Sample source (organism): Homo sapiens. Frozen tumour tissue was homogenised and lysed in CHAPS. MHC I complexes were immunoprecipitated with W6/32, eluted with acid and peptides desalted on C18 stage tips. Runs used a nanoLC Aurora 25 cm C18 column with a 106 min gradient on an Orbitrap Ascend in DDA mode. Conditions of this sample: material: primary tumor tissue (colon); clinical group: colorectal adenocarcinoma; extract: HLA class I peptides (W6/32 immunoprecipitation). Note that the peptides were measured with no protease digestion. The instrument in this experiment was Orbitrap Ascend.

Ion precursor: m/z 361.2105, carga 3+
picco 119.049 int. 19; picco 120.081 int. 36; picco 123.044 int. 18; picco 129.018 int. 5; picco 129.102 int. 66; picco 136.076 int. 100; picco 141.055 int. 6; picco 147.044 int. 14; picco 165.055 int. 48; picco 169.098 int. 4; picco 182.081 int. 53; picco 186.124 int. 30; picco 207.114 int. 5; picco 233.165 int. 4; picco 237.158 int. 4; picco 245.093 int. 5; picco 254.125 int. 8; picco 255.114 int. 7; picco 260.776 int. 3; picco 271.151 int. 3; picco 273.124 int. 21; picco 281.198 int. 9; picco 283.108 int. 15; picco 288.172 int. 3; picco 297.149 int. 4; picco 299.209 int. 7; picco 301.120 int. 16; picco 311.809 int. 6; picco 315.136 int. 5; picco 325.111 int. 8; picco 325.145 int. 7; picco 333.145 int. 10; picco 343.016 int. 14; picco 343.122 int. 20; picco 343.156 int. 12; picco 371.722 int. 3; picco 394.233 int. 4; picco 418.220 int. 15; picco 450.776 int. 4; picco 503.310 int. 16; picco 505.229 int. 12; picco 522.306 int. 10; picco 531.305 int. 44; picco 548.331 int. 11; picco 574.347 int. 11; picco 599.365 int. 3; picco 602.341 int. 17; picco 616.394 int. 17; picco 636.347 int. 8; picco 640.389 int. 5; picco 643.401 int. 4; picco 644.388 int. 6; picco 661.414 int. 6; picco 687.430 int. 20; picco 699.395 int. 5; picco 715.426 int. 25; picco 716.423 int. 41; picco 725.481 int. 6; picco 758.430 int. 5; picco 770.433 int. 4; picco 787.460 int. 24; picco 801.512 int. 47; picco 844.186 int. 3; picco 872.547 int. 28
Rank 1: GKLFNRIAY (highly likely, 95%)
Modifications: none | Molecular formula: C51H80N14O12 | Mass error: +1.5 ppm | Share of listed intensity explained: 37% | Protein: Zinc finger protein 766 (ZNF766, Q5HY98) | Stretches of unproven order: G1-K2, I7-A8
Interpreted peaks: immonium F at 120.081; immonium Y at 136.076; b2-NH3 at 169.098; y1 at 182.081; b2 at 186.124; b3-H2O at 281.198; b3 at 299.209; int. FNR at 418.220; b8^2 at 450.776; y4 at 522.306; int. LFNR at 531.305; y5 at 636.347; b6-NH3 at 699.395; b6 at 716.423